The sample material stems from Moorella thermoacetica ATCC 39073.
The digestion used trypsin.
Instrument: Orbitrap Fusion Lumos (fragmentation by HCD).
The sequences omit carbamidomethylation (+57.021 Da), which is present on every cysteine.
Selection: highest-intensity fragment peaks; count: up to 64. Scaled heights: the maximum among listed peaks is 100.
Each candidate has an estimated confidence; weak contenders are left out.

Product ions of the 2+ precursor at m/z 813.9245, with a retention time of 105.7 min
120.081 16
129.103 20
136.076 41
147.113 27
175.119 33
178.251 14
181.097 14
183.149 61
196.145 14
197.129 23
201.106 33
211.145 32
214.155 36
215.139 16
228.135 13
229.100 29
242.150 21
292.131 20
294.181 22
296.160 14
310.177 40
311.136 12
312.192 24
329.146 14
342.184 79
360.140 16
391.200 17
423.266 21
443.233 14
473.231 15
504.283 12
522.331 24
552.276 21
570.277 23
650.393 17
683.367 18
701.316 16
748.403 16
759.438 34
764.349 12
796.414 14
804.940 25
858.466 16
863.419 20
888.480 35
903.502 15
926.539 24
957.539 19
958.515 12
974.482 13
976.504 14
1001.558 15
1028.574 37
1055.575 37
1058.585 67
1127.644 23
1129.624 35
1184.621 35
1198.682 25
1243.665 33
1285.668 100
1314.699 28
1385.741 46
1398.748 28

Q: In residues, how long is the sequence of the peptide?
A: The peptide is 13 residues long.

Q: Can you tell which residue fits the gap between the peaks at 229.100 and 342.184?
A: It works out to 113.084, which fits leucine or isoleucine (L/I) (residue mass 113.084).

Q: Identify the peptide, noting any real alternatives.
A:
1) MPITEEIYQVLYK 0.99

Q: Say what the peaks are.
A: 147.113 [y1+]; 310.177 [y2+]; 423.266 [y3+]; 522.331 [y4+]; 650.393 [y5+]; 926.539 [y7+]; 1055.575 [y8+]; 1184.621 [y9+]; 1285.668 [y10+]; 1398.748 [y11+]; 748.403 [y12++]; 229.100 [b2+]; 342.184 [b3+]; 443.233 [b4+]; 701.316 [b6+]; 129.103 [y1-H2O+]; 796.414 [y6-NH3+]; 201.106 [a2+]; 294.181 [int. PIT-H2O]; 312.192 [int. PIT]; 360.140 [int. TEE]; 391.200 [int. YQV]; 504.283 [int. IYQV]; 570.277 [int. PITEE]; 136.076 [imm. Y]
Likely interfering peptide: QIAANAGLEGSVIVER [z=2] - 175.119 [y1+]; 242.150 [b2+]; 759.438 [y7+]; 888.480 [y8+]; 1001.558 [y9+]; 1058.585 [y10+]; 1129.624 [y11+]; 1243.665 [y12+]; 1314.699 [y13+]; 1385.741 [y14+]